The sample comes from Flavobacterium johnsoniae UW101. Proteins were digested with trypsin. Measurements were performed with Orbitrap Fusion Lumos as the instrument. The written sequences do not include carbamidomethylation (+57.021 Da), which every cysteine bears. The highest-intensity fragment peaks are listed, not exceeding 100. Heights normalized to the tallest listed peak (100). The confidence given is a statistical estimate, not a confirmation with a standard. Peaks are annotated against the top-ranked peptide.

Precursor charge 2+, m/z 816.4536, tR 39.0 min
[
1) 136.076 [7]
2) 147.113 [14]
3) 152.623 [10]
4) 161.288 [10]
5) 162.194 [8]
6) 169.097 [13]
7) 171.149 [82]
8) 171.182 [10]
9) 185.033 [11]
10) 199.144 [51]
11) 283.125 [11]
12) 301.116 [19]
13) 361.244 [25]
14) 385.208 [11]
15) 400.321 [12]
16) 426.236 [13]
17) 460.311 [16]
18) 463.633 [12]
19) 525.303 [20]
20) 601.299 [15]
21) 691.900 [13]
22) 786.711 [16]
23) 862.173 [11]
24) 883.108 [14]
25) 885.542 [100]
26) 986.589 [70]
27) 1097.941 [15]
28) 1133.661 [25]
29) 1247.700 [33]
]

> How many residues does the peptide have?
It has 15 residues.

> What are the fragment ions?
y1+ +K = 147.113, y3+ +TI = 361.244, y4+ +V = 460.311, y8+ = 885.542, y9+ +T = 986.589, y10+ +F = 1133.661, y11+ +N = 1247.700, b2+ +VV = 199.144, b4+ +AD = 385.208, a2+ = 171.149, int(ADN) = 301.116, int(PTNL) = 426.236, int(PTNLV) = 525.303

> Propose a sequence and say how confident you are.
VVADNFTPTNLVTIK (high, 99%)